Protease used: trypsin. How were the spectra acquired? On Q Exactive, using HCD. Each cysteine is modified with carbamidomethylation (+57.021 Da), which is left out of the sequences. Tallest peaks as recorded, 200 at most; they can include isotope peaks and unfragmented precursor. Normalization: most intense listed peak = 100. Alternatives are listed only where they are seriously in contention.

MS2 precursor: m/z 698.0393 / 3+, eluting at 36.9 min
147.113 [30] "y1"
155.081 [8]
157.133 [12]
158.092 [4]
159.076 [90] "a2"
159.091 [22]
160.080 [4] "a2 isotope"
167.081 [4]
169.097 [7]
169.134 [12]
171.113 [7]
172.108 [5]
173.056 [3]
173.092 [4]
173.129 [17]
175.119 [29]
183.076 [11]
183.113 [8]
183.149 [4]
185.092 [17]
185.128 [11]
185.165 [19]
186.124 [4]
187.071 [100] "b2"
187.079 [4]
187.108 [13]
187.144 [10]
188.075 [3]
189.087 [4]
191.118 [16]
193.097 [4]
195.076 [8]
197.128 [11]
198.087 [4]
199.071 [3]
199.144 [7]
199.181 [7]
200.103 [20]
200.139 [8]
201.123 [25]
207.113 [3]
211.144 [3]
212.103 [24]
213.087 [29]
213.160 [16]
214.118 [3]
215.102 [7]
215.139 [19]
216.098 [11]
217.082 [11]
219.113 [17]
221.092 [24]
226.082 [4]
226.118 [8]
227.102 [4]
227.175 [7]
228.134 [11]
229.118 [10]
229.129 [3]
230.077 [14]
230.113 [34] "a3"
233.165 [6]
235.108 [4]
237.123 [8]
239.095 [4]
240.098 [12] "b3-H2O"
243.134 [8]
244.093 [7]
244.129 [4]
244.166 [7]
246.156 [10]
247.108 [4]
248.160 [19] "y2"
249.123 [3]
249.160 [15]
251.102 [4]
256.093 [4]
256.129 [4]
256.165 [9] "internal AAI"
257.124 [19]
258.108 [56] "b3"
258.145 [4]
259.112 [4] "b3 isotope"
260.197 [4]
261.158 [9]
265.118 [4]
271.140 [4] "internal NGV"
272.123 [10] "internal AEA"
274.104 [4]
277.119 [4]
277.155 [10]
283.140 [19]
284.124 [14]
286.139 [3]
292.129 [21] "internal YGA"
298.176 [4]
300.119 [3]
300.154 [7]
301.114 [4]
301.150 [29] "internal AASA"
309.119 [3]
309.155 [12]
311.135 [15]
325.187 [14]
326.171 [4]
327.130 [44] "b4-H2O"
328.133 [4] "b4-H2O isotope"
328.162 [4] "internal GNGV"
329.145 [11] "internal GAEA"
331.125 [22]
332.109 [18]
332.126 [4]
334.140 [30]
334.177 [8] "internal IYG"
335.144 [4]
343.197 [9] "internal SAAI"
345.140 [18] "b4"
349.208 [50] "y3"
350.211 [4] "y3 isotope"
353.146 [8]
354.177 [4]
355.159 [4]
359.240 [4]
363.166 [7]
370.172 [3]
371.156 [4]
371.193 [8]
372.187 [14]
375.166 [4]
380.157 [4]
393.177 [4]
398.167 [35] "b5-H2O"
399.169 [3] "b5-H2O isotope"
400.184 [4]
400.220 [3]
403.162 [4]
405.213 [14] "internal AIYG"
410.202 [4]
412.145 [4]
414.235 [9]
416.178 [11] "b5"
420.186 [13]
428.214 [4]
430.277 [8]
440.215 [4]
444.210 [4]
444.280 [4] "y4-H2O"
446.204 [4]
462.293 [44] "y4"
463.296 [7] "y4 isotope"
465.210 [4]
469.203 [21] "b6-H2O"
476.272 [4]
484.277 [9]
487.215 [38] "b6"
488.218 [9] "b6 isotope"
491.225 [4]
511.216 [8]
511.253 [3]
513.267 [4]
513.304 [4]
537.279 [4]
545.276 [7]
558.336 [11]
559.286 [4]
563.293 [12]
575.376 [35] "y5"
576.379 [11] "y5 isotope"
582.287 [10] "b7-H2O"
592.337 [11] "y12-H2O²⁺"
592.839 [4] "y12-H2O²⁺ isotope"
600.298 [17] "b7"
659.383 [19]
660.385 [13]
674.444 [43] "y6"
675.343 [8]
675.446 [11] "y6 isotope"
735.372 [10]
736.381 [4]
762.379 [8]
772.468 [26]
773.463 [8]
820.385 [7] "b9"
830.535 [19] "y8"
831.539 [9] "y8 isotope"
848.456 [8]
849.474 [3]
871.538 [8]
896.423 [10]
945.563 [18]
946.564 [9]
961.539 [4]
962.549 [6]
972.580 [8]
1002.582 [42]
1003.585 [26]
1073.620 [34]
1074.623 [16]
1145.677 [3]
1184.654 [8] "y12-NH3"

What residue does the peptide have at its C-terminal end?
Lysine, i.e. K.

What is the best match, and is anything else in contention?
1) DAASAAIYGAEAGNGVVLITTK, probability 0.99

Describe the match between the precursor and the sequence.
By calculation the m/z is 698.0355, which means an error of +5.4 ppm.

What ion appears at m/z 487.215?
That's b6 at m/z 487.215, in other words the first 6 residues (DAASAA), charge 1+.

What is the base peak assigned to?
The peak at m/z 187.071 belongs to b2, i.e. the first 2 residues (DA), charge 1+.

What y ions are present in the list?
y1, y2, y3, y4, y5, y6 and y8.